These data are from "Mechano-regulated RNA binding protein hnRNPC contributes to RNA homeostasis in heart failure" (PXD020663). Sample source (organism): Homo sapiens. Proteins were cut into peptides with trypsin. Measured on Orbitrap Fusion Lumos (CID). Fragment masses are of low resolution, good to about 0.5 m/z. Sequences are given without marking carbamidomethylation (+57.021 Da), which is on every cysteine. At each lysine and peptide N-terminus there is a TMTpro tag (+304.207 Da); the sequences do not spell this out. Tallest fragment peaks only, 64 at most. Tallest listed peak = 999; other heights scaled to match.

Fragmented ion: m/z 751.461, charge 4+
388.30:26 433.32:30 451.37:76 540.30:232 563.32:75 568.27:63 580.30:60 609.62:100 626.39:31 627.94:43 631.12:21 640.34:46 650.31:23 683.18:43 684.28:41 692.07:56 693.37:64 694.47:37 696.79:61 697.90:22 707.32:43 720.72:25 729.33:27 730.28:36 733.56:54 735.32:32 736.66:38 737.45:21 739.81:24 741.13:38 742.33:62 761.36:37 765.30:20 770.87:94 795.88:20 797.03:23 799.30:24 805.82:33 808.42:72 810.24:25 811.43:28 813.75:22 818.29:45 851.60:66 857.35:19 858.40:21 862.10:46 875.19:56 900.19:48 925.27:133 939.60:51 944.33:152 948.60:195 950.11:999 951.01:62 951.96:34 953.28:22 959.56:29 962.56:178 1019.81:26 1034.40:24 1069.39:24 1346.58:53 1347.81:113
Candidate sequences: {"QKVDSLLENLEKIEK": "99%"}
Modified residues: only the fixed ones
Theoretical neutral mass: 3001.8170 Da
Share of listed intensity explained: 20%
Bonds covered: 6 of 14
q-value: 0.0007
Measured neutral mass: 3001.815 Da
Stretches of unproven order: Q1-D4, S5-L10
Ion assignments: 451.37 = y1; 540.30 = b4²⁺; 580.30 = y2; 693.37 = y3; 694.47 = y3 13C; 770.87 = b12³⁺; 875.19 = b10²⁺; 939.60 = b11²⁺; 962.56 = y11²⁺